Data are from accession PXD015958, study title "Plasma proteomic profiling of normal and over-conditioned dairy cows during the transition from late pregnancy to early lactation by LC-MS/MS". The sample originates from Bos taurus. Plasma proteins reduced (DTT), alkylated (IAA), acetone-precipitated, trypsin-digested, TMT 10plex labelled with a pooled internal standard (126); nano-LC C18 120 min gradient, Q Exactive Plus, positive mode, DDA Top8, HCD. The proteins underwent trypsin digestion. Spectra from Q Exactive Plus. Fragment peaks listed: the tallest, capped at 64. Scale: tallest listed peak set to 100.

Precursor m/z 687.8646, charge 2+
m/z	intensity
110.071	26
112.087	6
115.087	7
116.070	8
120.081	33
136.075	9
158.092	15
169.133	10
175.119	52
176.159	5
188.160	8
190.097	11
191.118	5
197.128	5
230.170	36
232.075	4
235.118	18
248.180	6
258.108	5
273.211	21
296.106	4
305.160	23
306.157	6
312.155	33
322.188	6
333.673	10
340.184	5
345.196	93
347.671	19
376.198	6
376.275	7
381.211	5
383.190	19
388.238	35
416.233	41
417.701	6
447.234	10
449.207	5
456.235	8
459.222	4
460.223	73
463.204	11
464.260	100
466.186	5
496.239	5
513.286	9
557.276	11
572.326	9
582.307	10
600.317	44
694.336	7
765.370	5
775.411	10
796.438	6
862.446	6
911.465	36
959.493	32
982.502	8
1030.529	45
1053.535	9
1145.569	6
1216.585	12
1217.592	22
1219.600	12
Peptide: [TMT6plex]-DAPSPVDAAFR
Estimated confidence: 0.99
PTMs: a TMT 6/10/11-plex tag on the N-terminus
Formula: C58[13C]4H96N15[15N]O19
Calculated monoisotopic mass: 1373.7142 Da
Precursor mass error: +0.3 ppm
Share of listed intensity explained: 67%
Protein's organism: Bos taurus
Observed mass: 1373.715 Da
Peak assignments: 175.119 y1 +R; 322.188 y2 +F; 464.260 y4 +AA; 775.411 y7 +PVD; 862.446 y8 +S; 959.493 y9 +P; 1030.529 y10 +A; 345.196 b1 +[TMT6plex]-D; 416.233 b2 +A; 513.286 b3 +P; 600.317 b4 +S; 796.438 b6 +PV; 911.465 b7 +D; 982.502 b8 +A; 1053.535 b9 +A; 158.092 y1-NH3; 305.160 y2-NH3; 376.198 y3-NH3; 447.234 y4-NH3; 582.307 b4-H2O; 388.238 a2; 572.326 a4; 169.133 int. PV-CO; 197.128 int. PV; 258.108 int. DAA; 312.155 int. PVD; 381.211 int. PSPV; 383.190 int. PVDA; 496.239 int. PSPVD; 112.087 immonium R-NH3; 120.081 immonium F; 230.170 cleaved tag